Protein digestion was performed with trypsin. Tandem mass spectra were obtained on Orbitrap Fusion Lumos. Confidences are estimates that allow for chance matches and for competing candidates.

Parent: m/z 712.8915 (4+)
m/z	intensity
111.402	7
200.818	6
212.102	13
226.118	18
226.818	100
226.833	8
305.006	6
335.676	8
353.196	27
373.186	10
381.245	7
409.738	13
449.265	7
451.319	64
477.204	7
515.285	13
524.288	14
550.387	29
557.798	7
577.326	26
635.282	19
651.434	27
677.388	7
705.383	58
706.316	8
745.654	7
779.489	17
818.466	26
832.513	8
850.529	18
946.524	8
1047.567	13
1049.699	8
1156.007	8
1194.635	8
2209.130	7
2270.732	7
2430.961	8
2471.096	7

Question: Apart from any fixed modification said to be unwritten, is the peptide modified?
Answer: Yes. On the peptide: a TMTpro tag on the N-terminus and a TMTpro tag on K20.

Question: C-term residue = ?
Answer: Lysine (K).

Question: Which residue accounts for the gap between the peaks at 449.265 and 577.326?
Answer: That is a gap of 128.061, so it matches glutamine (Q) (residue mass 128.059).

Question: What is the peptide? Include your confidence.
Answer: [+304.2071]-GSQQLQTFPQFFDAVAQTVK[+304.2071] (almost certain, 99%)

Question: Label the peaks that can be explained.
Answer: 451.32: y1 | 550.39: y2 | 651.43: y3 | 779.49: y4 | 850.53: y5 | 449.27: b2 | 577.33: b3 | 705.38: b4 | 818.47: b5 | 946.52: b6 | 1047.57: b7 | 1194.64: b8 | 381.25: y4-H2O^2 | 832.51: y5-H2O | 677.39: a4 | 226.12: int. PQ | 373.19: int. FPQ | 635.28: int. PQFFD | 706.32: int. PQFFDA

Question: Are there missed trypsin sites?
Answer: None.